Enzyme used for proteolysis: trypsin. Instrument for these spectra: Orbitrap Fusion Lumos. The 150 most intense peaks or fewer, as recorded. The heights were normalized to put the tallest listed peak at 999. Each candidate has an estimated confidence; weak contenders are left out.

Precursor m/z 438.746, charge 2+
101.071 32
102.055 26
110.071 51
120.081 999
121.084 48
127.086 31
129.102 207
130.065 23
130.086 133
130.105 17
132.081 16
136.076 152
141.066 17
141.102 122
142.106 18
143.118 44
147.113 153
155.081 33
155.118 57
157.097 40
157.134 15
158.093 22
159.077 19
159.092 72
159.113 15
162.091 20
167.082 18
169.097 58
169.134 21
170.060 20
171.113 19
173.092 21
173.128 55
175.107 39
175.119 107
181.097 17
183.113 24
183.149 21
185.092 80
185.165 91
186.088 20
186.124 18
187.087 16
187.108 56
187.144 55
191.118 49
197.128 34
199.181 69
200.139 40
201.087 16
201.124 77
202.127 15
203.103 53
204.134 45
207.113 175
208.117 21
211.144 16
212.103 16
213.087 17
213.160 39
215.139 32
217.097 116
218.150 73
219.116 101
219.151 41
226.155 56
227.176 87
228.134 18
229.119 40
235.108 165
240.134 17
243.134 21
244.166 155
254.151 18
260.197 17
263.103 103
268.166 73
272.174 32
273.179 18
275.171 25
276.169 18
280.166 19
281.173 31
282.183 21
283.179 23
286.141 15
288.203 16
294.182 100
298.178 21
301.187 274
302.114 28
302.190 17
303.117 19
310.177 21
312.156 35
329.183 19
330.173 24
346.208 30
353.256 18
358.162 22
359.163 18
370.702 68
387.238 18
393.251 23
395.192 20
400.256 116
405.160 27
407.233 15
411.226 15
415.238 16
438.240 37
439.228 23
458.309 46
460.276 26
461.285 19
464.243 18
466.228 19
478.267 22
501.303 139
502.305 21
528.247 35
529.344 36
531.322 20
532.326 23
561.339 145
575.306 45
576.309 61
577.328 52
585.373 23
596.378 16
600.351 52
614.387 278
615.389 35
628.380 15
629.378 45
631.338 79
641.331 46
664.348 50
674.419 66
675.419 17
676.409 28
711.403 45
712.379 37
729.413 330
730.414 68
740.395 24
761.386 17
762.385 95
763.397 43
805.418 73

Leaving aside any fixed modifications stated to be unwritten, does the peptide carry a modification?
No, none to report.

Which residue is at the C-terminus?
It is lysine (K).

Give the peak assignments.
y1 at 147.113; y2 at 244.166; y3 at 301.187; y4 at 400.256; y5 at 501.303; y6 at 614.387; y7 at 729.413; b2 at 263.103; b5 at 576.309; y1-H2O at 129.102; y1-NH3 at 130.086; y2-H2O at 226.155; y3-H2O at 283.179; y6-H2O at 596.378; y7-H2O at 711.403; a2 at 235.108; GP-CO internal at 127.086; GP internal at 155.081; VG internal at 157.097; TV-CO internal at 173.128; TV-H2O internal at 183.113; LT-CO internal at 187.144; LT-H2O internal at 197.128; TV internal at 201.124; LT internal at 215.139; DL internal at 229.119; VGP internal at 254.151; F immonium at 120.081; F immonium iso1 at 121.084; y1-H2O iso1 at 130.105; TV internal iso1 at 202.127; y3 iso1 at 302.190; y5 iso1 at 502.305; y6 iso1 at 615.389; y7 iso1 at 730.414

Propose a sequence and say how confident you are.
* FDLTVGPK [0.99]